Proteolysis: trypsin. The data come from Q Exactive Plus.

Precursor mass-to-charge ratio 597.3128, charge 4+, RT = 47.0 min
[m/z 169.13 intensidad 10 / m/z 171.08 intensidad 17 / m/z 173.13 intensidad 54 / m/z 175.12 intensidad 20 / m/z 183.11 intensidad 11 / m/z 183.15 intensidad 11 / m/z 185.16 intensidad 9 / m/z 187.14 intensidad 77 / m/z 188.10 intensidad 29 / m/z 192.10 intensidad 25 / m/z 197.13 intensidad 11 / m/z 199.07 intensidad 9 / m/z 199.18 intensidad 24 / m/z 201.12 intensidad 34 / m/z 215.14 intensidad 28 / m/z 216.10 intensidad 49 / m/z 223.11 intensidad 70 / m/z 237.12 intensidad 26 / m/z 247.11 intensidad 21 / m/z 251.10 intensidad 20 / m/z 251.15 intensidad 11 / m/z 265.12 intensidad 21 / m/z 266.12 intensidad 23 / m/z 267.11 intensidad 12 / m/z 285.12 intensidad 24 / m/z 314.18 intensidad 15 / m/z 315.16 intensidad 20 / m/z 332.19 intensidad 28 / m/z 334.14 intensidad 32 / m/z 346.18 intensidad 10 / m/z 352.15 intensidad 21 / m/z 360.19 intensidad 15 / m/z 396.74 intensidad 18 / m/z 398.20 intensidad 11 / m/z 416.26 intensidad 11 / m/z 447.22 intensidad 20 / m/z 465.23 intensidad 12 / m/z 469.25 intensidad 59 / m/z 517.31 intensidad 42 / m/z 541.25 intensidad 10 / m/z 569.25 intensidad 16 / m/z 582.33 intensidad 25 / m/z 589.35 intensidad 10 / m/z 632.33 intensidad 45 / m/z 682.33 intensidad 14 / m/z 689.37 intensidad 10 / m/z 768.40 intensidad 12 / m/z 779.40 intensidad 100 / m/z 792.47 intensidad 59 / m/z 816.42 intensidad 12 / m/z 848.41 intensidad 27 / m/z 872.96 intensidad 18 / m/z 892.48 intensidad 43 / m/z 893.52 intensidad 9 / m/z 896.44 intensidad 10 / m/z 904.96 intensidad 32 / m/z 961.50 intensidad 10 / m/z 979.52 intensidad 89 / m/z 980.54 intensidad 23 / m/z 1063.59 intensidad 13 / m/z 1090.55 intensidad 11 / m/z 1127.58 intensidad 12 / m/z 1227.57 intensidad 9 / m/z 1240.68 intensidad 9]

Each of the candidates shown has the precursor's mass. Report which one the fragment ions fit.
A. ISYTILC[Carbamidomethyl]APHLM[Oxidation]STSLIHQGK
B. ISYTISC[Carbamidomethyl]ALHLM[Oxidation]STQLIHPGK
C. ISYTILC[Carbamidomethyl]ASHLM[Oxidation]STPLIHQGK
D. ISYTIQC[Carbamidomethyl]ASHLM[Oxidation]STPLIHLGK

Choose C, ISYTILC[Carbamidomethyl]ASHLM[Oxidation]STPLIHQGK. The matched b and y ions number 9 for A, 11 for B, 16 for C and 4 for D.

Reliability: high, 99%
Fragment ions: a2 (173.13), b2-H2O (183.11), b2 (201.12), y3-H2O (314.18), y3-NH3 (315.16), y3 (332.19), SYT-H2O internal (334.14), b3-H2O (346.18), SYT internal (352.15), y7(2+) (396.74), b4-H2O (447.22), b4 (465.23), y4 (469.25), y5 (582.33), y12(2+) (689.37), y14(2+) (768.40), y7 (792.47), y15-CH4SO(2+) (816.42), y15(2+) (848.41), y16-CH4SO(2+) (872.96), y8 (893.52), y16-NH3(2+) (896.44), y16(2+) (904.96), y17(2+) (961.50), y9 (980.54), y10-CH4SO (1063.59), y10 (1127.58), y11 (1240.68)